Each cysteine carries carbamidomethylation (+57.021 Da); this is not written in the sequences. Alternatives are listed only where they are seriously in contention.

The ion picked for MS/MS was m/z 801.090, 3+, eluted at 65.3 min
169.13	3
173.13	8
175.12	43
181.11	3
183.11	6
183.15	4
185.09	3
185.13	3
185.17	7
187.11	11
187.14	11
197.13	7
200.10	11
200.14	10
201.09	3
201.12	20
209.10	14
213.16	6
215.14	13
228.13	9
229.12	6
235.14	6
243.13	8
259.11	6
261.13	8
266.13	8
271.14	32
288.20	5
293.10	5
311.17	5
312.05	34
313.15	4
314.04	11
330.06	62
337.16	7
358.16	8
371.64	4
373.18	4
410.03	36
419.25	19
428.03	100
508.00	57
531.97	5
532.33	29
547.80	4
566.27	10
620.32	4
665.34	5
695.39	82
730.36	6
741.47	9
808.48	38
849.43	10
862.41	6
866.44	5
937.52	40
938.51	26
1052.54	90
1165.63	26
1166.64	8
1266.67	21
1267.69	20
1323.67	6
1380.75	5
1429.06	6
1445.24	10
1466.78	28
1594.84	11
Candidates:
#1 AAQVTQAHQSLTLDELYLMIR	near certain, 99%
Modified residues: none
Theoretical neutral mass: 2400.2471 Da
Intensity explained: 54%
Measured neutral mass: 2400.248 Da
Peak assignments: 175.12 = y1+, 288.20 = y2+, 419.25 = y3+, 532.33 = y4+, 695.39 = y5+, 808.48 = y6+, 937.52 = y7+, 1052.54 = y8+, 1165.63 = y9+, 1266.67 = y10+, 1466.78 = y12+, 1594.84 = y13+, 866.44 = y14++, 271.14 = b3+, 173.13 = internal VT-CO, 181.11 = internal AH-CO, 183.11 = internal VT-H2O, 187.14 = internal LT-CO, 197.13 = internal LT-H2O, 200.10 = internal AQ, 200.14 = internal QV-CO, 201.12 = internal VT, 209.10 = internal AH, 215.14 = internal LT, 228.13 = internal QV, 229.12 = internal LD, 243.13 = internal EL, 266.13 = internal HQ, 337.16 = internal QAH, 358.16 = internal LDE

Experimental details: Digest: trypsin.